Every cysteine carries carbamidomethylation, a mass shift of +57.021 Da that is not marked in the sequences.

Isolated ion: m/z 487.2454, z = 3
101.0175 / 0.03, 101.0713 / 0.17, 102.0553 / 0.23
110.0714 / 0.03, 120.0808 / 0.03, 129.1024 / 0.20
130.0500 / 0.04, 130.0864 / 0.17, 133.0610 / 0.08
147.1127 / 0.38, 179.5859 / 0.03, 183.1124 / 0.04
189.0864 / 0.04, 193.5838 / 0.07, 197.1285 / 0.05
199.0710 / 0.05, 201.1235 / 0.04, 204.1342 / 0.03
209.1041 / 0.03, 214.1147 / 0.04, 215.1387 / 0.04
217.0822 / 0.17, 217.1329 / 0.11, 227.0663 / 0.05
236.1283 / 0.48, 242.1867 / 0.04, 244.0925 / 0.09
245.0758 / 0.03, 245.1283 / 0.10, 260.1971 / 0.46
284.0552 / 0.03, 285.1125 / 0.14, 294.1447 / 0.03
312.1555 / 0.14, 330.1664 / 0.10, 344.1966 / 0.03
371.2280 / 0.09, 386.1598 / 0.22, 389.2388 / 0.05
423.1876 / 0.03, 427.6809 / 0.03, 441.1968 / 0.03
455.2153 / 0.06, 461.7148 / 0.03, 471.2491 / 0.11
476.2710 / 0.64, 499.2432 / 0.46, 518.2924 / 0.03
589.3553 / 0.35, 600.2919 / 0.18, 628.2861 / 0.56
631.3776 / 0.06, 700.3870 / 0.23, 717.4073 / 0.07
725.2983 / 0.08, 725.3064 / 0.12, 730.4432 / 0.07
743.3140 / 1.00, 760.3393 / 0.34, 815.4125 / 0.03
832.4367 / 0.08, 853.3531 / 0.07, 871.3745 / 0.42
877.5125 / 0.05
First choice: QEDLQEQTDLIK
Confidence: low, 40%
Next best: QEDLQEQTDIIK [low, 40%]
The I/L forms fit the peaks equally well.
Measured neutral mass: 1458.714 Da
Interpreted peaks for the leading candidate:
101.0713 a1
102.0553 imm E
129.1024 y1-H2O
130.0864 y1-NH3
147.1127 y1
242.1867 y2-H2O
260.1971 y2
312.1555 internal TDL-H2O
330.1664 internal TDL
589.3553 y5
700.3870 y6-NH3
717.4073 y6
725.3064 b6-H2O
743.3140 b6
853.3531 b7-H2O
871.3745 b7

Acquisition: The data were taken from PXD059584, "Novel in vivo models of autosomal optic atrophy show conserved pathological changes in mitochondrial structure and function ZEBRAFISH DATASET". Organism(s): Danio rerio. The study tests how loss of Opa1, the gene behind autosomal optic atrophy, affects mitochondrial proteins in vivo, using zebrafish opa1 crispant larvae. Heads of opa1 crispant and buffer-injected control larvae at about 123 hours post fertilisation were compared by label-free proteomics. Sample conditions: material: larval heads. Digestion enzyme: trypsin. Measured on Q Exactive. Peaks come from MaxQuant's processed lists, in which most multiply charged fragments are given as 1+.